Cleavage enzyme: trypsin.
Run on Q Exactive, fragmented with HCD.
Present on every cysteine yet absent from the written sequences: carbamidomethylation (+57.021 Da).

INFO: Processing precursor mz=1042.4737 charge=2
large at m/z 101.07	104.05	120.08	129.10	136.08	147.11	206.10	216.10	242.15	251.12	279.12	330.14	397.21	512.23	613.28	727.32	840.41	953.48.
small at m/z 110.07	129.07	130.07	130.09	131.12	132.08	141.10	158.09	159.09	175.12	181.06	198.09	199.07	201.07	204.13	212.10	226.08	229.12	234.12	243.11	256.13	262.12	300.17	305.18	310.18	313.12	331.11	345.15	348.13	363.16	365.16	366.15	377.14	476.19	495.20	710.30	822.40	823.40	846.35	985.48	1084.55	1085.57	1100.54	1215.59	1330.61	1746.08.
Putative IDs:
#1 MFSQNFDNFILNTDSYK (98%)
Mods: none | Chemical formula: C94H134N22O30S | Theoretical neutral mass: 2082.9357 Da | Intensity explained: 66% | Precursor neutral mass: 2082.933 Da | Residues the ladder does not order: M1-F2, Q4-I10
Identified fragments:
mz,ion
147.11,y1
310.18,y2
397.21,y3
512.23,y4
613.28,y5
727.32,y6
840.41,y7
279.12,b2
366.15,b3
129.10,y1-H2O
130.09,y1-NH3
495.20,y4-NH3
710.30,y6-NH3
822.40,y7-H2O
348.13,b3-H2O
476.19,b4-H2O
251.12,a2
198.09,internal-SQ-H2O
216.10,internal-SQ
234.12,internal-NF-CO
243.11,internal-QN
262.12,internal-NF
330.14,internal-SQN
345.15,internal-FSQ-H2O
363.16,internal-FSQ
377.14,internal-NFD
101.07,Q immonium
104.05,M immonium
120.08,F immonium
136.08,Y immonium